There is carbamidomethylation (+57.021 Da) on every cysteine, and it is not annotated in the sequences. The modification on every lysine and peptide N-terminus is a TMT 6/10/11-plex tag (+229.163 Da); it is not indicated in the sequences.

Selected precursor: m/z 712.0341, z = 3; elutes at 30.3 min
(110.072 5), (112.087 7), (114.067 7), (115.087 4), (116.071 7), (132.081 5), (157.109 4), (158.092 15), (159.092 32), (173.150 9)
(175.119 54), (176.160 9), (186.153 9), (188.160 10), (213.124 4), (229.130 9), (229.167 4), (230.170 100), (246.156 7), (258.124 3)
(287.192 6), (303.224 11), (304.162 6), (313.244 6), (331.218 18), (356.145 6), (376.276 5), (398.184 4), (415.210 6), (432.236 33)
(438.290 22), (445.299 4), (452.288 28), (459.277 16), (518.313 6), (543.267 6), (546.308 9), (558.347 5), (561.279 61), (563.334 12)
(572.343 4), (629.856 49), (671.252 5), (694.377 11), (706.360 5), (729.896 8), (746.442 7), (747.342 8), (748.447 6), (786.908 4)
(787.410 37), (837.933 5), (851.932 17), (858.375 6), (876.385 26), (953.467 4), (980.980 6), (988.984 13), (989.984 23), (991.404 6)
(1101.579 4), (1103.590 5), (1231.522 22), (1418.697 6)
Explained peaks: [(175.119, "y1 +R"), (246.156, "y2 +A"), (432.236, "y3 +W"), (561.279, "y4 +E"), (747.342, "y6 +AD"), (876.385, "y7 +E"), (991.404, "y8 +D"), (1231.522, "y10 +PE(me)"), (331.218, "b1 +T"), (459.277, "b2 +Q"), (546.308, "b3 +S"), (452.288, "b4(2+) +K"), (572.343, "b6(2+) +PE(me)"), (629.856, "b7(2+) +D"), (694.377, "b8(2+) +E"), (729.896, "b9(2+) +A"), (787.410, "b10(2+) +D"), (851.932, "b11(2+) +E"), (157.109, "y1-18"), (158.092, "y1-17"), (229.130, "y2-17"), (415.210, "y3-17"), (543.267, "y4-18"), (858.375, "y7-18"), (563.334, "b6-18(2+)"), (303.224, "a1"), (518.313, "a3"), (706.360, "precursor-17(3+)"), (258.124, "int. WA"), (356.145, "int. PE(me)D"), (445.299, "int. SK"), (671.252, "int. PE(me)DEAD"), (112.087, "imm. R-17"), (159.092, "imm. W"), (230.170, "intact tag")]
Leading candidate: TQSKPE(me)DEADEWAR (prob. 0.90)
PTMs: methylation on E6; Calculated monoisotopic mass: 2133.0744 Da; Precursor error: +2.8 ppm; Matched intensity: 76%; Stretches of unproven order: P5-E6

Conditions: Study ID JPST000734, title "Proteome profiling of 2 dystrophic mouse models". This one is from Mus musculus. The sample: strain: C57BL/6 background; material: tibialis anterior muscle; health: mixed: healthy and Duchenne muscular dystrophy models; time: 80 weeks of age; multiplexed genotypes: wild type, mdx, mdx52 (3 mice each); fraction: IEF fraction 45. Proteins were proteolysed with trypsin. How were the spectra acquired? On Q Exactive, using HCD.